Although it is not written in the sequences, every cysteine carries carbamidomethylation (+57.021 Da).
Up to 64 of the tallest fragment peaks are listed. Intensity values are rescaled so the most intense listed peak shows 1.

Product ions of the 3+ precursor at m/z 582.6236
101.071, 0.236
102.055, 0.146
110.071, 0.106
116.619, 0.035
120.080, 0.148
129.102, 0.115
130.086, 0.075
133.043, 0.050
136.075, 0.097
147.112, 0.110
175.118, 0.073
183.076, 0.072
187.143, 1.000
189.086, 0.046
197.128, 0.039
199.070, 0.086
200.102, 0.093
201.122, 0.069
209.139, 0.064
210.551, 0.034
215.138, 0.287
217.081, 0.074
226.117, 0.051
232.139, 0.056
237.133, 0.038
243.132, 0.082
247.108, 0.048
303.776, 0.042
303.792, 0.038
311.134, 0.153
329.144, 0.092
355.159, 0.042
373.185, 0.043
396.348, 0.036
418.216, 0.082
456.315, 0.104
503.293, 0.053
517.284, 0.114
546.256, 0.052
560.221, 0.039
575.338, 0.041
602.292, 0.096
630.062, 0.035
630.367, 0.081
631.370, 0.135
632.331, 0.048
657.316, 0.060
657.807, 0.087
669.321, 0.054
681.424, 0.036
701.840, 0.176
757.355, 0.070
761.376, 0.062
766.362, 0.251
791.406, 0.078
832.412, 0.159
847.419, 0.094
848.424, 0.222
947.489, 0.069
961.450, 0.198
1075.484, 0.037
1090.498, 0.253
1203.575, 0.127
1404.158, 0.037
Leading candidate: TLEAQLEEAEERAEK (secure)
PTMs: none | Molecular formula: C72H120N20O30 | Theoretical neutral mass: 1744.8479 Da | Error: +0.6 ppm | Explained intensity: 60% | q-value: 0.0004 | Protein: Tropomyosin-like (LOC116303629, A0A6P8IPS3) | Protein positions: 185-199 | Order taken from the database: T1-L2, A4-Q5, R12-E14
Ion assignments:
187.143	a2
215.138	b2
1090.498	y9
766.362	y13++
101.071	imm. Q
961.450	y8
701.840	y12++
832.412	y7
311.134	internal-EAQ-H2O
102.055	imm. E
1203.575	y10
129.102	y1-H2O
147.112	y1
602.292	y10++
200.102	internal-AQ
329.144	internal-EAQ
657.807	y11-NH3++
243.132	internal-LE
130.086	y1-NH3
757.355	y13-H2O++
761.376	y6
657.316	y11-H2O++
503.293	y4
632.331	y5
197.128	b2-H2O

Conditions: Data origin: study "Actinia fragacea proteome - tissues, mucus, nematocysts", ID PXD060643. This one is from Actinia fragacea. Sample details: extract: SDT buffer protein extract, trypsin digest. enzyme=trypsin. Instrument | Q Exactive HF.